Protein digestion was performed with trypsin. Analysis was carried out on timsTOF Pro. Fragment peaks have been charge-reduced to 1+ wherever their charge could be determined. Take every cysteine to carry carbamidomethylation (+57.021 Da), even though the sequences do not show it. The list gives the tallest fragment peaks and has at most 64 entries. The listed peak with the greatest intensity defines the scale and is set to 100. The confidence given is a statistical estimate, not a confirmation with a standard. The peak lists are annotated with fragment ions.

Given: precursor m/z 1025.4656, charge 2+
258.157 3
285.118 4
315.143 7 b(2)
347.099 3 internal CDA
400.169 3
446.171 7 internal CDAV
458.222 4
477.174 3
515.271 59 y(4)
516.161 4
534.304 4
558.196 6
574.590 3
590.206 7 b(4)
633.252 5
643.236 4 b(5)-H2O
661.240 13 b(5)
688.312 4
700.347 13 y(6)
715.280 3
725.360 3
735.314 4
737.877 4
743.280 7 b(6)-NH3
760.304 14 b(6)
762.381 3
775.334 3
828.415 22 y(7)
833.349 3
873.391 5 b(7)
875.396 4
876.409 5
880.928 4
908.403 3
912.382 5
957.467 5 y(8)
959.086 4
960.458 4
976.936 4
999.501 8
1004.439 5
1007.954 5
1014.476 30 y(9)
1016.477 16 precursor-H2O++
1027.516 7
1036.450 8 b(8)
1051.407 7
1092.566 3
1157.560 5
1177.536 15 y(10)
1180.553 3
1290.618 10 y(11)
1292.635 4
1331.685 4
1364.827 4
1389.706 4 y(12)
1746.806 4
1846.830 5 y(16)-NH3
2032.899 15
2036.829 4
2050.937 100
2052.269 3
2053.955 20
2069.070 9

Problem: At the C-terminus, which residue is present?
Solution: R (arginine).

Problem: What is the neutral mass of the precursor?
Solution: Applying (m/z − 1.00728) × 2 yields 2048.917 Da.

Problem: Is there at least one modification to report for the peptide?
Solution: No, there is none to report.

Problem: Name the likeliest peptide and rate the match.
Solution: WQCDAVLYGEQGQPWGR
Certainty: 99%

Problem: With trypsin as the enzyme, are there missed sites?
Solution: Missed cleavages: none.